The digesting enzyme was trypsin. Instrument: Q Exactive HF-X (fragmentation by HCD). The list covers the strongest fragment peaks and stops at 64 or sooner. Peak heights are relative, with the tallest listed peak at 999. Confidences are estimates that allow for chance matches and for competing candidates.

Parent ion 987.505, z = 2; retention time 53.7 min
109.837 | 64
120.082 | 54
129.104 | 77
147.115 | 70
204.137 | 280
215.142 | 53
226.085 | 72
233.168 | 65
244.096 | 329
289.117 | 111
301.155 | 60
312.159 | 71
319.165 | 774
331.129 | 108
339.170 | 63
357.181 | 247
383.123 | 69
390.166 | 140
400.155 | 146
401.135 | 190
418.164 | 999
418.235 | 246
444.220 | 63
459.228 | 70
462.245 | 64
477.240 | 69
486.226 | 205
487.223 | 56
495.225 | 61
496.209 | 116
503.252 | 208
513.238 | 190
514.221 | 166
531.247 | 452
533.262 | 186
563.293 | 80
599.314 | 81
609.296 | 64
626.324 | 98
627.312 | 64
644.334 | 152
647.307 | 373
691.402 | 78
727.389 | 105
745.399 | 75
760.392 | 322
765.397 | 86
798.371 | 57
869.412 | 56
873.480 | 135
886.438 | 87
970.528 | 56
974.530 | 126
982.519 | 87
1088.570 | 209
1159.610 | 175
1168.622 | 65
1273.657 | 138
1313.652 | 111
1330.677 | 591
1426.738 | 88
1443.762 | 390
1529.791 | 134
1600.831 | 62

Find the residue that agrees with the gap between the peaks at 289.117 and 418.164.
They sit 129.047 apart, and that matches glutamate (E) (residue mass 129.043).

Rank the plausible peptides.
SSNEILGNANTLLNDVN(+0.98)GK
Confidence: 0.99

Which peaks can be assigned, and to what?
y1-H2O+ at 129.10 | y1+ at 147.12 | y2+ at 204.14 | internal-TL at 215.14 | internal-NE-H2O at 226.09 | internal-NE at 244.10 | b3+ at 289.12 | y3-H2O+ at 301.16 | y3+ at 319.17 | internal-SNE at 331.13 | internal-NEI-H2O at 339.17 | internal-NEI at 357.18 | a4+ at 390.17 | b4-H2O+ at 400.16 | b4-NH3+ at 401.14 | b4+ at 418.16 | y4+ at 418.24 | a5+ at 503.25 | b5-H2O+ at 513.24 | b5-NH3+ at 514.22 | b5+ at 531.25 | y5+ at 533.26 | b6-H2O+ at 626.32 | b6-NH3+ at 627.31 | b6+ at 644.33 | y6+ at 647.31 | y7+ at 760.39 | b8-NH3+ at 798.37 | b9-NH3+ at 869.41 | y8+ at 873.48 | b9+ at 886.44 | y9+ at 974.53 | y10+ at 1088.57 | y11+ at 1159.61 | y12+ at 1273.66 | y13-NH3+ at 1313.65 | y13+ at 1330.68 | y14-NH3+ at 1426.74 | y14+ at 1443.76